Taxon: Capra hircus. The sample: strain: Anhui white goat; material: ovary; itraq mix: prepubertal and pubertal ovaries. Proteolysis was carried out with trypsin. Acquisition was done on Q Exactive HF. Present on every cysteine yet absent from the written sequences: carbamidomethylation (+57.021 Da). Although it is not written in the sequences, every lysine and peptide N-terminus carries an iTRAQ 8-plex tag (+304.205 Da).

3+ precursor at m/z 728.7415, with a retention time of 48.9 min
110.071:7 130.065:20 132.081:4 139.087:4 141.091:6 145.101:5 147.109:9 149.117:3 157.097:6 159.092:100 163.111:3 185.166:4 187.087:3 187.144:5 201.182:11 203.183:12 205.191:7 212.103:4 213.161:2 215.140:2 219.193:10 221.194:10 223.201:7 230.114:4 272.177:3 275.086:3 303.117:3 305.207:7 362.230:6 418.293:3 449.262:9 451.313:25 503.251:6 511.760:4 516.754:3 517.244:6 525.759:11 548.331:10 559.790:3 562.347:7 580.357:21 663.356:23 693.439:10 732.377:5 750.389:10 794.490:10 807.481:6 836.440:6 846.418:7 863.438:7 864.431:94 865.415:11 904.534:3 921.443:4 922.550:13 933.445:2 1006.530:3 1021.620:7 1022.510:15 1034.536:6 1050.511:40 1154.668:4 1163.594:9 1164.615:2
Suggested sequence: GSVDSNWIVGATLEK [99%]
Modifications: only the fixed ones; Molecular formula: C83[13C]14H158N24[15N]2O30; Theoretical neutral mass: 2183.2048 Da; Mass error: -1.0 ppm; Intensity explained: 66%; Cleavages seen: 13 of 14; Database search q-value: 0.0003; Neutral mass: 2183.203 Da
Annotation:
110.071 7 n/a
130.065 20 n/a
132.081 4 n/a
139.087 4 n/a
141.091 6 n/a
145.101 5 n/a
147.109 9 n/a
149.117 3 n/a
157.097 6 internal VG
159.092 100 imm. W
163.111 3 n/a
185.166 4 n/a
187.087 3 n/a
187.144 5 n/a
201.182 11 n/a
203.183 12 n/a
205.191 7 n/a
212.103 4 internal GAT-H2O
213.161 2 internal IV
215.140 2 n/a
219.193 10 n/a
221.194 10 n/a
223.201 7 n/a
230.114 4 internal GAT
272.177 3 n/a
275.086 3 n/a
303.117 3 n/a
305.207 7 n/a
362.230 6 b1
418.293 3 n/a
449.262 9 b2
451.313 25 y1
503.251 6 n/a
511.760 4 n/a
516.754 3 n/a
517.244 6 n/a
525.759 11 n/a
548.331 10 b3
559.790 3 n/a
562.347 7 y2-H2O
580.357 21 y2
663.356 23 b4
693.439 10 y3
732.377 5 b5-H2O
750.389 10 b5
794.490 10 y4
807.481 6 n/a
836.440 6 a6
846.418 7 b6-H2O
863.438 7 n/a
864.431 94 b6
865.415 11 n/a
904.534 3 y6-H2O
921.443 4 n/a
922.550 13 y6
933.445 2 n/a
1006.530 3 n/a
1021.620 7 y7
1022.510 15 a7
1034.536 6 n/a
1050.511 40 b7
1154.668 4 n/a
1163.594 9 b8
1164.615 2 n/a